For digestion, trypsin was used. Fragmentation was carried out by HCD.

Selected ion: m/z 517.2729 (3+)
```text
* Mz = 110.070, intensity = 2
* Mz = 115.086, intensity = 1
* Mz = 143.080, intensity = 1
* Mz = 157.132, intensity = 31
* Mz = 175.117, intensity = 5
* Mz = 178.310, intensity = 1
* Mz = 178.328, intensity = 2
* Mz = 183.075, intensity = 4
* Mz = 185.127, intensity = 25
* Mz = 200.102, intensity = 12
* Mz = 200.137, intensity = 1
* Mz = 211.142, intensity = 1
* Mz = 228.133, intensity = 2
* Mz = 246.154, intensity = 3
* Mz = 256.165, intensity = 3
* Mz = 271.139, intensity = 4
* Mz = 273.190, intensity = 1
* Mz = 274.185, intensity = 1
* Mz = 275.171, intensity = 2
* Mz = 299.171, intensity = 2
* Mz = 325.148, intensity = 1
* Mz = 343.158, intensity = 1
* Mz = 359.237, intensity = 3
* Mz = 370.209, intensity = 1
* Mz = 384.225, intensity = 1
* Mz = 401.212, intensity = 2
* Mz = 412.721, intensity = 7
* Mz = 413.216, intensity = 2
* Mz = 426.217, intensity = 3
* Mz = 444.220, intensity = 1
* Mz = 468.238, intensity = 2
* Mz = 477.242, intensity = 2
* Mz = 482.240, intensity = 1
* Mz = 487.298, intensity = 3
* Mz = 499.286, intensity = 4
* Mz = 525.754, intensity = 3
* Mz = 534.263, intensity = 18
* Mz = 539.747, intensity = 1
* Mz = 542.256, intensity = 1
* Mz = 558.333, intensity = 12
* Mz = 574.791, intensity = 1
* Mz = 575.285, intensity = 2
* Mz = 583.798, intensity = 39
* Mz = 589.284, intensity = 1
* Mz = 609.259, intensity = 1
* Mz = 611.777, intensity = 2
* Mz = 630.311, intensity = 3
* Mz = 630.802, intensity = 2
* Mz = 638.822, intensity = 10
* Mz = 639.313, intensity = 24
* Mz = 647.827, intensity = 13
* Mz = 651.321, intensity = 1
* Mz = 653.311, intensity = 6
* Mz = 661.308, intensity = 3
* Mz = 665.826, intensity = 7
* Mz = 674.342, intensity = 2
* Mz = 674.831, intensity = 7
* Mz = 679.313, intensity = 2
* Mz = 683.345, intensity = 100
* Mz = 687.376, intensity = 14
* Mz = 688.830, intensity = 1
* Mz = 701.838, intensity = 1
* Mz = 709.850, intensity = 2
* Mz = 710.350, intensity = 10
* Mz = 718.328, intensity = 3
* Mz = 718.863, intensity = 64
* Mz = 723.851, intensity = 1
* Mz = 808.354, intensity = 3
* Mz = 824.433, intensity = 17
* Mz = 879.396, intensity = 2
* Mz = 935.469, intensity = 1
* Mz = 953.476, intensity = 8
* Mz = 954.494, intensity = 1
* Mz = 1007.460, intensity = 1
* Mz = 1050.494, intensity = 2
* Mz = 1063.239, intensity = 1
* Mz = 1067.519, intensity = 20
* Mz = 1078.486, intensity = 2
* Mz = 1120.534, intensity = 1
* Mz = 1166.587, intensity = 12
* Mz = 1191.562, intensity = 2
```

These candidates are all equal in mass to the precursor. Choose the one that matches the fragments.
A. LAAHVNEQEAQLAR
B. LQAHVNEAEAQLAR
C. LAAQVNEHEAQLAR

The answer is LAAQVNEHEAQLAR, option C.

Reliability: very strong, 99%
Ions assigned: {"683.345": "y12^2+", "718.863": "y13^2+", "583.798": "y10^2+", "157.132": "a2", "185.127": "b2", "639.313": "y11-NH3^2+", "1067.519": "y9", "534.263": "y9^2+", "824.433": "y7", "687.376": "y6", "647.827": "y11^2+", "1166.587": "y10", "558.333": "y5", "200.102": "AQ internal", "638.822": "y11-H2O^2+", "710.350": "y13-NH3^2+", "953.476": "y8", "674.831": "y12-NH3^2+", "412.721": "y7^2+", "175.117": "y1", "271.139": "AAQ internal", "359.237": "y3", "246.154": "y2", "256.165": "b3", "487.298": "y4", "525.754": "y9-NH3^2+", "228.133": "QV internal", "110.070": "immonium H", "477.242": "y8^2+", "674.342": "y12-H2O^2+", "575.285": "y10-NH3^2+", "299.171": "AQV internal", "468.238": "y8-H2O^2+", "1191.562": "b11", "1050.494": "y9-NH3", "200.137": "QV-CO internal", "574.791": "y10-H2O^2+", "935.469": "y8-H2O", "115.086": "AA-CO internal", "370.209": "AAQV internal", "143.080": "AA internal", "384.225": "b4", "343.158": "VNE internal", "325.148": "VNE-H2O internal"}